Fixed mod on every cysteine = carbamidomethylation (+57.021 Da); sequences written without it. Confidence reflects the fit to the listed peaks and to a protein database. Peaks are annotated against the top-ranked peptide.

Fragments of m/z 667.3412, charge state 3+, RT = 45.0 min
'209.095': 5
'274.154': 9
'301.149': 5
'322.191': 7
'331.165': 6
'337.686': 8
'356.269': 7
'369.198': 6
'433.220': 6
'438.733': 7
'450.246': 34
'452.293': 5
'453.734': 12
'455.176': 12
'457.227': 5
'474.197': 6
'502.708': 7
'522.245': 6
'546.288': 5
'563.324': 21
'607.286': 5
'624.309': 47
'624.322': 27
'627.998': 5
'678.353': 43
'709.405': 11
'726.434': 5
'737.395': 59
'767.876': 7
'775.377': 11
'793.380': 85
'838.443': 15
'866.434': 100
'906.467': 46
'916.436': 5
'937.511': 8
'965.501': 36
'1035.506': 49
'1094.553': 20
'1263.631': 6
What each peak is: {"y2": 322.191, "y3": 450.246, "y4": 563.324, "y5": 678.353, "y6": 793.380, "y7": 906.467, "y7^2": 453.734, "y8": 1035.506, "y10": 1263.631, "b5": 624.309, "b6": 737.395, "b6^2": 369.198, "b7": 866.434, "b8": 965.501, "b9": 1094.553, "y3-NH3": 433.220, "y5-NH3^2": 331.165, "y6-H2O": 775.377, "b5-NH3": 607.286, "a7": 838.443, "a8": 937.511, "internal VEID": 457.227}
Best candidate: [Gln->pyro-Glu]-QRLENLEVEIDDLQFR
Match probability: 99%
Formula: C87H138N24O30; Theoretical neutral mass: 1999.0011 Da; Explained intensity: 82%; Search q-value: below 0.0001; Protein: Chaperone protein ClpB (clpB, Q9A9T4); Organism: Caulobacter vibrioides; Precursor neutral mass: 1999.002 Da; Residues the ladder does not order: Q1-N5, F15-R16

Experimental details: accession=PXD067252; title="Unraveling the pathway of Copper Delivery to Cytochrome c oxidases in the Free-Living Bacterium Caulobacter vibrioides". Sample: Caulobacter vibrioides NA1000. Sample conditions: strain: NA1000; material: whole cells. Proteins were cut into peptides with trypsin. Data acquired on timsTOF Pro.